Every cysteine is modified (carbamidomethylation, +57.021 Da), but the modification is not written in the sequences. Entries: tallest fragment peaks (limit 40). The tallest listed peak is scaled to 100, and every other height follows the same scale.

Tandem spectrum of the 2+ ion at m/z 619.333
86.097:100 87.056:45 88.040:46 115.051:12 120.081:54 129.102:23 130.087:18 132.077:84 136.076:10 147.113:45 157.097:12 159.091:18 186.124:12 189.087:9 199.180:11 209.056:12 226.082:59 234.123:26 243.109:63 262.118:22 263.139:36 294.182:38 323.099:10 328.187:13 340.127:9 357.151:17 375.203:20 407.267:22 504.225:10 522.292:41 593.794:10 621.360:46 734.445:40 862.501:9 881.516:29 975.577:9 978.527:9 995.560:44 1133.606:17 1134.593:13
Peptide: NQNFLVDIFK, high, 99%
PTMs: none
Elemental formula: C58H88N14O16
Share of listed intensity explained: 75%
From protein: NEDD4-binding protein 2 (N4BP2, Q86UW6)
Protein positions: 1537-1546
Observed mass: 1236.651 Da
Order not fixed by the main ion series: N1-Q2
Fragment annotation:
86.097 100 imm(L/I)
87.056 45 a(1)
88.040 46 imm(D)
115.051 12 unknown
120.081 54 imm(F)
129.102 23 y(1)-H2O
130.087 18 y(1)-NH3
132.077 84 unknown
136.076 10 unknown
147.113 45 y(1)
157.097 12 unknown
159.091 18 unknown
186.124 12 unknown
189.087 9 unknown
199.180 11 unknown
209.056 12 unknown
226.082 59 b(2)-NH3
234.123 26 internal NF-CO
243.109 63 b(2)
262.118 22 internal NF
263.139 36 unknown
294.182 38 y(2)
323.099 10 unknown
328.187 13 internal LVD
340.127 9 b(3)-NH3
357.151 17 b(3)
375.203 20 internal NFL
407.267 22 y(3)
504.225 10 b(4)
522.292 41 y(4)
593.794 10 unknown
621.360 46 y(5)
734.445 40 y(6)
862.501 9 unknown
881.516 29 y(7)
975.577 9 unknown
978.527 9 y(8)-NH3
995.560 44 y(8)
1133.606 17 unknown
1134.593 13 unknown

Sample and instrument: Source organism: Homo sapiens. The sample: run type: fraction series; strain: Hep3B; material: cells; health: hepatocellular carcinoma; method: Q Exactive, data-dependent LC-MS/MS; fraction: fraction 16. Acquired with HCD fragmentation.